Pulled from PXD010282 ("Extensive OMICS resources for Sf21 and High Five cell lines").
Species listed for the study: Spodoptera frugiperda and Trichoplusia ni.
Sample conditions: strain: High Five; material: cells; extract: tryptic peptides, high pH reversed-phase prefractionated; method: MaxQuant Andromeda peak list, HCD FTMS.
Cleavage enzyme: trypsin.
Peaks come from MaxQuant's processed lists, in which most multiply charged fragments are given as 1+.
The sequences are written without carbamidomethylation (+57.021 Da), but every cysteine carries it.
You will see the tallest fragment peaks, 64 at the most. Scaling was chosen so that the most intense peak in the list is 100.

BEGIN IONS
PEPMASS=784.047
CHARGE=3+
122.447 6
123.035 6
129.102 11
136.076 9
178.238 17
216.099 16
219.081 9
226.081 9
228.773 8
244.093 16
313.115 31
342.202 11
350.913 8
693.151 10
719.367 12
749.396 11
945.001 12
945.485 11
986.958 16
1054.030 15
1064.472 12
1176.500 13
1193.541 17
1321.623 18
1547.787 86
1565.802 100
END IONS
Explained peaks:
y9: 1064.47
y10 +E: 1193.54
y11 +K: 1321.62
y13 +II: 1547.79
y16++ +IVE: 945.00
y18++ +SM: 1054.03
b2 +NE: 244.09
y1-H2O: 129.10
y10-NH3: 1176.50
b2-H2O: 226.08
b3-H2O: 313.12
a2: 216.10
internal-SM: 219.08
internal-IVE: 342.20
Best candidate: NESMIVEIIKENETEDSLEK
Confidence: fairly confident, 90%
Runners-up: none found
Chemical formula: C98H164N24O40S | Calculated mass: 2349.1257 Da | Share of listed intensity explained: 56% | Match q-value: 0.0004 | From protein: 5'-3' exoribonuclease 1 (LOC113502334, A0A7E5WHN5) | Position in protein: 690-709 | Protein's organism: Trichoplusia ni | Neutral mass: 2349.119 Da | Residues whose order the peaks leave open: N1-E2, S3-M4, I5-E7, N12-K20